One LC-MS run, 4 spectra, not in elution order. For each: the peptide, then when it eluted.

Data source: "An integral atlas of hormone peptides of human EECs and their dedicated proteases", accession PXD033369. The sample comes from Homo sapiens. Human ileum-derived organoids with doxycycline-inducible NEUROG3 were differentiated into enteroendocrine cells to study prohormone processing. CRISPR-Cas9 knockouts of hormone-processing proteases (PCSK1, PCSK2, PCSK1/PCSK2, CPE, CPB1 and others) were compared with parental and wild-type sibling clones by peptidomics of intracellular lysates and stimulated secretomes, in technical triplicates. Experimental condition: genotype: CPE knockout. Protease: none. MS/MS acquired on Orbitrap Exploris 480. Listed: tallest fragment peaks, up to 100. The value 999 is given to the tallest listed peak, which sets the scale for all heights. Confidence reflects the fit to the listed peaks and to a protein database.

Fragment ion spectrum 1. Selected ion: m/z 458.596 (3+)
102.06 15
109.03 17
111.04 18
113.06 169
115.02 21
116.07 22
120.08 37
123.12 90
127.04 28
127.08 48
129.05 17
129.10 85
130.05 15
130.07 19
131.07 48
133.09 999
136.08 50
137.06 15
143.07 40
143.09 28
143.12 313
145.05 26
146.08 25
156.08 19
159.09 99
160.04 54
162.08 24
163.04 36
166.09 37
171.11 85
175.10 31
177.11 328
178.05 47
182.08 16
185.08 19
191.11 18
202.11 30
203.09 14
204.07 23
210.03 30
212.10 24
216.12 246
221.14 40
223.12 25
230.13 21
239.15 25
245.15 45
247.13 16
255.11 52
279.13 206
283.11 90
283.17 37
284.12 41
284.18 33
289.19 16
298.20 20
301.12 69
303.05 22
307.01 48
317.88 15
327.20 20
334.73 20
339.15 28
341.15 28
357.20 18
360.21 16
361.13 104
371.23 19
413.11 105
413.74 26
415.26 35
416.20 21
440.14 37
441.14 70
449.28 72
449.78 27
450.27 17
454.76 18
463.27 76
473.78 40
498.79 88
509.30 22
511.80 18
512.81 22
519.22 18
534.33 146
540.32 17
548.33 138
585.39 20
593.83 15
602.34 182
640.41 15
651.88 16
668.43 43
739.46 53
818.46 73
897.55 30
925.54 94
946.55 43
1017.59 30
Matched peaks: 136.08 immonium Y, 143.12 a2+, 159.09 immonium W, 171.11 b2+, 182.08 y1+, 279.13 y2+, 357.20 b3+, 473.78 y8++, 498.79 b9++, 509.30 y9++, 548.33 b10++, 593.83 y10-NH3++, 602.34 y10++, 651.88 y11++, 818.46 y7+, 946.55 y8+, 1017.59 y9+
Possible identities:
1. AVWAKGIRNVPY 0.99
Elution time: 48.5 minutes

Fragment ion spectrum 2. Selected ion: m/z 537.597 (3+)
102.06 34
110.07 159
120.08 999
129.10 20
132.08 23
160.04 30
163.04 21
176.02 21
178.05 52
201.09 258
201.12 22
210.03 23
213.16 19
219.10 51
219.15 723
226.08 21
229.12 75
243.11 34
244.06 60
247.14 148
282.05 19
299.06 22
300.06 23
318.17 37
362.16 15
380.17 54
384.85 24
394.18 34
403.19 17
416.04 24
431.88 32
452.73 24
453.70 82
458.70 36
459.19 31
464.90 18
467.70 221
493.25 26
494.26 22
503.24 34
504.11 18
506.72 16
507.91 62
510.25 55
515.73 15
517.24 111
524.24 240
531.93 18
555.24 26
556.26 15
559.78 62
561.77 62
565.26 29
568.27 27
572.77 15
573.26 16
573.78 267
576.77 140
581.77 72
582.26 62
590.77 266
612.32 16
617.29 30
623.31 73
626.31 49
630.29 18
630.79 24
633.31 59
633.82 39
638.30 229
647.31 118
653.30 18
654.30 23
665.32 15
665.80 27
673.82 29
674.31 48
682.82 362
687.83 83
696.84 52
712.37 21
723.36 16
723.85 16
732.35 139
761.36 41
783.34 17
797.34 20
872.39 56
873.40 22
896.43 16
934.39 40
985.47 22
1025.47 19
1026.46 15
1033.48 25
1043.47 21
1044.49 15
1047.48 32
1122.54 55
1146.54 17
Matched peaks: 102.06 immonium E, 110.07 immonium H, 120.08 immonium F, 201.09 y2-H2O+, 201.12 VE-CO internal, 213.16 LV internal, 219.10 y2+, 219.15 a2+, 229.12 VE internal, 243.11 NQ internal, 247.14 b2+, 318.17 y3+, 380.17 NQH internal, 493.25 y9++, 531.93 precursor-NH3+++, 561.77 y10++, 581.77 b10-H2O++, 582.26 b10-NH3++, 590.77 b10++, 617.29 y11-NH3++, 626.31 b5+, 638.30 b11-H2O++, 647.31 b11++, 673.82 y12-H2O++, 674.31 y12-NH3++, 682.82 y12++, 687.83 b12-H2O++, 696.84 b12++, 712.37 y7+, 723.36 y13-H2O++, 723.85 y13-NH3++, 732.35 y13++, 761.36 b13++, 872.39 y8+, 985.47 y9+, 1025.47 b9-H2O+, 1026.46 b9-NH3+, 1043.47 b9+, 1122.54 y10+
Possible identities:
1. FVNQHLC[+57.0215]GSHLVEA 0.99
Elution time: 37.5 minutes

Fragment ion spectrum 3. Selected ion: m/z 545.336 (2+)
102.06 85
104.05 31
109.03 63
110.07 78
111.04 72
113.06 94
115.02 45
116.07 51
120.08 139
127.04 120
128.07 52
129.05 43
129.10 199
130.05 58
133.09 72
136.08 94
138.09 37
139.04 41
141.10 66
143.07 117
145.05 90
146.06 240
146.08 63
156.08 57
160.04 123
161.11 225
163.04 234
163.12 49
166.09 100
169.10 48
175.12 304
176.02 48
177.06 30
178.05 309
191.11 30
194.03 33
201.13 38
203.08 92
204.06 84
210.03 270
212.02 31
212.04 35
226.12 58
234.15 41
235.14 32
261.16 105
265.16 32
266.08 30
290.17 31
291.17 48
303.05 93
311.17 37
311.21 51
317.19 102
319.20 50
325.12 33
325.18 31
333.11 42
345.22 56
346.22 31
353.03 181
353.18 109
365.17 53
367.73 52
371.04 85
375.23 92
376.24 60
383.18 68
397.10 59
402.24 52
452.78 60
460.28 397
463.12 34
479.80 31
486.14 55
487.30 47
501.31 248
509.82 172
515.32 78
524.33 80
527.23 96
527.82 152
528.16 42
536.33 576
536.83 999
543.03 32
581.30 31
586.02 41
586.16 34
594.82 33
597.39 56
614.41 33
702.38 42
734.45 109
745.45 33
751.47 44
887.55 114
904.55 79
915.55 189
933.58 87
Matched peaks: 110.07 immonium H, 141.10 a2+, 169.10 b2+, 175.12 y1+, 226.12 b3+, 345.22 y3+, 367.73 y6-NH3++, 376.24 y6++, 452.78 y8-NH3++, 501.31 y9-NH3++, 509.82 y9++, 536.33 precursor-H2O++, 536.83 precursor-NH3++, 614.41 y5+, 734.45 y6-NH3+, 745.45 b7+, 751.47 y6+, 887.55 a9+, 904.55 y8-NH3+, 915.55 b9+
Possible identities:
1. APGLHLRGIR 0.99
Elution time: 44.5 minutes

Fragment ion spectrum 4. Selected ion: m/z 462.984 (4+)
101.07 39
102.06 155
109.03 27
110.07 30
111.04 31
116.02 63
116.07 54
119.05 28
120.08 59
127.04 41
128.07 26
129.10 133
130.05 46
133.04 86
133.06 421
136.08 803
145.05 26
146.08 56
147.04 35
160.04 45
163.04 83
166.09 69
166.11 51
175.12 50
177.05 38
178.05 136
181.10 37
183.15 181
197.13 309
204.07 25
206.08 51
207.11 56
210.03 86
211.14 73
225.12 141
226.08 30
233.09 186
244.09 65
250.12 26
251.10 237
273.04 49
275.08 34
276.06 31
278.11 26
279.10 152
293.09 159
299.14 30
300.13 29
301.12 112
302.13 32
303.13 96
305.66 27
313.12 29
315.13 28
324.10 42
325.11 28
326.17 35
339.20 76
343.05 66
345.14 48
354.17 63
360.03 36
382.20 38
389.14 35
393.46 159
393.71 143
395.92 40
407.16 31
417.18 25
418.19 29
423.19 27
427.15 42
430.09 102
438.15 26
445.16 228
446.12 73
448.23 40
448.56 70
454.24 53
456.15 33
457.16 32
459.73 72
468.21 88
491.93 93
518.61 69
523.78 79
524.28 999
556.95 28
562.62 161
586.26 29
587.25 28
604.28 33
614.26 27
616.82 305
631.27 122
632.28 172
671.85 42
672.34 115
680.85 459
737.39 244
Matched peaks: 101.07 immonium Q, 102.06 immonium E, 110.07 immonium H, 120.08 immonium F, 136.08 immonium Y, 166.11 y2++, 175.12 y1+, 183.15 PL-CO internal, 211.14 PL internal, 251.10 a2+, 279.10 b2+, 326.17 DPL internal, 339.20 PLQ internal, 393.46 y12++++, 393.71 y12++++ iso1, 459.73 y7++, 491.93 y11+++, 523.78 y8++, 524.28 y12+++, 562.62 y13+++, 616.82 y9++, 671.85 y10-H2O++, 672.34 y10-NH3++, 680.85 y10++, 737.39 y11++
Possible identities:
1. YDPLQWKSSHFERR 0.99
Elution time: 37.3 minutes